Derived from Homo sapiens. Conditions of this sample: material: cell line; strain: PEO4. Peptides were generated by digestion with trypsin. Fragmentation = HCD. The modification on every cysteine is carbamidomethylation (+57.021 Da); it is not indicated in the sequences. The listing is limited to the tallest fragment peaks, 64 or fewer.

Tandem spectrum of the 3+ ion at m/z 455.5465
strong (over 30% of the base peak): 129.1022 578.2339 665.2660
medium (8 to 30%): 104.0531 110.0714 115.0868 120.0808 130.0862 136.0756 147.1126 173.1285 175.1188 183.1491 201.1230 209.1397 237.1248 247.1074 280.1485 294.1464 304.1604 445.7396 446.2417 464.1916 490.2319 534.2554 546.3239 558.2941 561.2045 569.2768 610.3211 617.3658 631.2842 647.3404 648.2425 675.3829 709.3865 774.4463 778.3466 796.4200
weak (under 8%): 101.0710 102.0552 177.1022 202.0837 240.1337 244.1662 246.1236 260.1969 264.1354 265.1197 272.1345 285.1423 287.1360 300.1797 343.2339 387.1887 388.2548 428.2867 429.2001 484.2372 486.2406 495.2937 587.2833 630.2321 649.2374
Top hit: MKETPLSNCER (firm)
Mods: only the fixed ones
Monoisotopic mass: 1363.6224 Da
Intensity explained: 37%
Protein: Exosome complex component RRP45 (EXOSC9, Q06265)
Organism: Homo sapiens
Matched peaks: 665.2660: y5, 578.2339: y4, 175.1188: y1, 464.1916: y3, 104.0531: imm. M, 569.2768: b5-H2O, 648.2425: y5-NH3, 490.2319: b4, 561.2045: y4-NH3, 304.1604: y2, 294.1464: b5²⁺, 778.3466: y6, 429.2001: y7-H2O²⁺, 587.2833: b5, 102.0552: imm. E, 285.1423: b5-H2O²⁺, 287.1360: y2-NH3